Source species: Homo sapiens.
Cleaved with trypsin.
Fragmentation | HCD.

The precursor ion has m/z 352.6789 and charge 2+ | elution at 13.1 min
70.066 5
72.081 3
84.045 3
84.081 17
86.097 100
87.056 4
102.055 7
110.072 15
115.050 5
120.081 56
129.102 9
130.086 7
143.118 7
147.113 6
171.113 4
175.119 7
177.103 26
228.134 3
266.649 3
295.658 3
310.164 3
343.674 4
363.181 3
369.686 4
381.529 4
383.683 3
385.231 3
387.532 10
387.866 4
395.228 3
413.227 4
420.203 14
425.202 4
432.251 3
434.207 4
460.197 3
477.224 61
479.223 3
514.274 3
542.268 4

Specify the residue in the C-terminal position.
Arginine (R)

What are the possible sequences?
1. GGLGGGMR [very strong, 99%]

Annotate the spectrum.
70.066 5 n/a
72.081 3 n/a
84.045 3 n/a
84.081 17 n/a
86.097 100 imm L/I
87.056 4 a2
102.055 7 n/a
110.072 15 n/a
115.050 5 b2
120.081 56 n/a
129.102 9 n/a
130.086 7 n/a
143.118 7 int. GL-CO
147.113 6 n/a
171.113 4 int. GL
175.119 7 y1
177.103 26 n/a
228.134 3 b3
266.649 3 n/a
295.658 3 y6^2
310.164 3 n/a
343.674 4 precursor-H2O^2
363.181 3 y3
369.686 4 n/a
381.529 4 n/a
383.683 3 n/a
385.231 3 n/a
387.532 10 n/a
387.866 4 n/a
395.228 3 n/a
413.227 4 n/a
420.203 14 y4
425.202 4 n/a
432.251 3 n/a
434.207 4 n/a
460.197 3 y5-NH3
477.224 61 y5
479.223 3 n/a
514.274 3 n/a
542.268 4 n/a

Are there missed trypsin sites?
No, none.

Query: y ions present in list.
y1, y3, y4, y5 and y6.

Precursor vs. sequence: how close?
The deviation from the calculated m/z of 352.6790 is -0.4 ppm.